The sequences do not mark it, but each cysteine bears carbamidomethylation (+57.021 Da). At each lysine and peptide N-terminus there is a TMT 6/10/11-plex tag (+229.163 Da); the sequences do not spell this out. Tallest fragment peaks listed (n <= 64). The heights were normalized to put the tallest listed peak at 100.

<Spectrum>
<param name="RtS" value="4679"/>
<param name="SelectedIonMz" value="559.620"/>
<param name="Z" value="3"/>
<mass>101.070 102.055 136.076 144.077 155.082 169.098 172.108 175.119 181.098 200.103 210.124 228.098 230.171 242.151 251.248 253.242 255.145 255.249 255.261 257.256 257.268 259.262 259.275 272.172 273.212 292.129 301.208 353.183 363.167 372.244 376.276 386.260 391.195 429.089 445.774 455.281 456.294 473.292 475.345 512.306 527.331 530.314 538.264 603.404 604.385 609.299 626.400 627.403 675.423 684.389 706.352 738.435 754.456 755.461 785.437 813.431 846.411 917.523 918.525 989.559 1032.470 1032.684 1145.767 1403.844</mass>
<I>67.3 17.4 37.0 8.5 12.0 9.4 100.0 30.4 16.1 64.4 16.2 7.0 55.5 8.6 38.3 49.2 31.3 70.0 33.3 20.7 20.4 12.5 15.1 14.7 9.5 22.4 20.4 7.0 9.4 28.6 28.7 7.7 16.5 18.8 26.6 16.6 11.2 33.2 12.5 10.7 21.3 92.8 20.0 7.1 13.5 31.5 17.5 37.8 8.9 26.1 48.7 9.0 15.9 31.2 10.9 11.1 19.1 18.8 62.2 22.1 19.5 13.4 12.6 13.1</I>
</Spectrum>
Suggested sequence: AATGPGEGTPAFSER
P(correct): 99%
Mods: only the fixed ones
Chemical formula: C69[13C]4H114N19[15N]O25
Calculated mass: 1675.8369 Da
Intensity explained: 32%
Bond coverage: 11 of 14
Neutral mass: 1675.838 Da
Identified fragments: {"b4": 530.314, "intact tag": 230.171, "y6": 706.352, "b3": 473.292, "y5": 609.299, "y1": 175.119, "b2": 372.244, "b6": 684.389, "b1": 301.208, "y4": 538.264, "y10-H2O": 1032.470, "y8-H2O": 846.411, "E immonium": 102.055, "b3-H2O": 455.281, "y3": 391.195, "b7": 813.431, "a7": 785.437, "b4-H2O": 512.306, "a1": 273.212}

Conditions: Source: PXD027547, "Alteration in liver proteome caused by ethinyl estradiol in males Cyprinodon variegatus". organism=Cyprinodon variegatus. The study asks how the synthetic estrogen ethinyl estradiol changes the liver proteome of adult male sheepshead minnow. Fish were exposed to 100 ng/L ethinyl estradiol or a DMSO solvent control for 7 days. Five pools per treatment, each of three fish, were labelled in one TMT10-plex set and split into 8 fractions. Digestion enzyme: trypsin. Data acquired on LTQ Orbitrap Elite.